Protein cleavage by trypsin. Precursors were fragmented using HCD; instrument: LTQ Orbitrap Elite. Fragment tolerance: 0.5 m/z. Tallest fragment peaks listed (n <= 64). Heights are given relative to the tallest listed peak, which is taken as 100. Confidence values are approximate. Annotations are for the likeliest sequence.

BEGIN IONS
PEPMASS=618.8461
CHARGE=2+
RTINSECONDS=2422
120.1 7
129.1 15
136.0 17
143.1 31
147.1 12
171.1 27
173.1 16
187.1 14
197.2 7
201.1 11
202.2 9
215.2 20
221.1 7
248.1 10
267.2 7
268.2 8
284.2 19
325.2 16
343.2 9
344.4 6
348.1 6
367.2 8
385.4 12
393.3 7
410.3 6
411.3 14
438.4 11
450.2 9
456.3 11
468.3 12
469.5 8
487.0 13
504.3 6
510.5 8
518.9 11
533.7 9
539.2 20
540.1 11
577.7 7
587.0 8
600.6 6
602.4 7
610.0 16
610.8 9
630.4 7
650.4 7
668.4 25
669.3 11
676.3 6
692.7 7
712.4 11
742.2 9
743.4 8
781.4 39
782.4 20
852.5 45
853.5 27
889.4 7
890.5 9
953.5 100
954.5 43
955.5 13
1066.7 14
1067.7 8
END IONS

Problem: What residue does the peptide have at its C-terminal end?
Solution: K, lysine.

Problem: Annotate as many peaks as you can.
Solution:
  129.1 y1-H2O
  136.0 Y immonium
  143.1 a2
  147.1 y1
  171.1 b2
  248.1 y2
  267.2 b3-NH3
  284.2 b3
  367.2 b4-H2O
  385.4 b4
  393.3 y3-H2O
  411.3 y3
  438.4 b5-H2O
  450.2 y4-H2O
  456.3 b5
  468.3 y4
  533.7 y10++
  539.2 y5
  610.0 precursor-H2O++
  650.4 y6-H2O
  668.4 y6
  669.3 y6 M+1
  781.4 y7
  782.4 y7 M+1
  852.5 y8
  853.5 y8 M+1
  953.5 y9
  954.5 y9 M+1
  1066.7 y10
  1067.7 y10 M+1

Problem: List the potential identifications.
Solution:
  GLITAIEAGYTK, very strong, 99%

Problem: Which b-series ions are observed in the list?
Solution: b2, b3, b4 and b5.

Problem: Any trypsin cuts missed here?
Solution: Zero missed sites.

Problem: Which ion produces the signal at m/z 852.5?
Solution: mz=852.5; ion=y8; description=the last 8 residues (AIEAGYTK), charge 1+